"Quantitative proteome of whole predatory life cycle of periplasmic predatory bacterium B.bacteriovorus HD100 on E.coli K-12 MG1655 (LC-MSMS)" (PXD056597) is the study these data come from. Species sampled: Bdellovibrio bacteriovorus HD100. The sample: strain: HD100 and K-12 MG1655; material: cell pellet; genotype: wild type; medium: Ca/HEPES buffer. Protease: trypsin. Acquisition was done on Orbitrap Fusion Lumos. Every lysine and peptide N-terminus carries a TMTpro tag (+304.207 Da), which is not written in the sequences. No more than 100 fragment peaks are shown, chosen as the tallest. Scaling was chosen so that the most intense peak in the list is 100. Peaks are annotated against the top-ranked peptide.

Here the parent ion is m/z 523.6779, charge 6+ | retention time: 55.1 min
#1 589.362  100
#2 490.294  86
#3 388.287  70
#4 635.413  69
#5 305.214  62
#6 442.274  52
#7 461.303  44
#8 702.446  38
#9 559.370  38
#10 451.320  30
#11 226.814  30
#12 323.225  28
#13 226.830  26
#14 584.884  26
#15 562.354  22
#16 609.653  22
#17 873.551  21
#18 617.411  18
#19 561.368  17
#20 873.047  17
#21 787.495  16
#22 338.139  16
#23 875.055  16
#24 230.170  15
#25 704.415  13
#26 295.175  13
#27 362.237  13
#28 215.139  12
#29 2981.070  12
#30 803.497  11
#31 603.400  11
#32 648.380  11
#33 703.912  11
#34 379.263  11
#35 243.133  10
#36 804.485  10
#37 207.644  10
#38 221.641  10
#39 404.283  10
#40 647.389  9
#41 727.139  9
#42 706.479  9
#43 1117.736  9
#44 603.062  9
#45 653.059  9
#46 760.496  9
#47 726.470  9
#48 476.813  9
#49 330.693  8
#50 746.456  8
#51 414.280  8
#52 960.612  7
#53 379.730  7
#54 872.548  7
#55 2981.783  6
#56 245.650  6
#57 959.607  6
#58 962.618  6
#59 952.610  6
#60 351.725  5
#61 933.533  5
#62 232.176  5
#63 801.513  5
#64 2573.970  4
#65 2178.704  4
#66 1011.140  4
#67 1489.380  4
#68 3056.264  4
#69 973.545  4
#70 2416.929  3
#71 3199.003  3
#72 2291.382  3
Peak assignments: 451.320 y1, 1117.736 y4, 559.370 y4²⁺, 603.062 y8³⁺, 952.610 y9²⁺, 635.413 y9³⁺, 362.237 b1, 490.294 b2, 589.362 b3, 702.446 b4, 801.513 b5, 617.411 b6²⁺, 561.368 a3, 787.495 internal PGTVK, 305.214 intact tag, 603.400 y8³⁺ iso1
Sequences that fit:
1. GQVLVKPGTVKPHKK, 99%
Formula: C114[13C]35H255N27[15N]10O33 | Calculated mass: 3136.0291 Da | Matched intensity: 42% | Bonds covered: 9 of 14 | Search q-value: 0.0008 | Organism: Bdellovibrio bacteriovorus | Precursor neutral mass: 3136.024 Da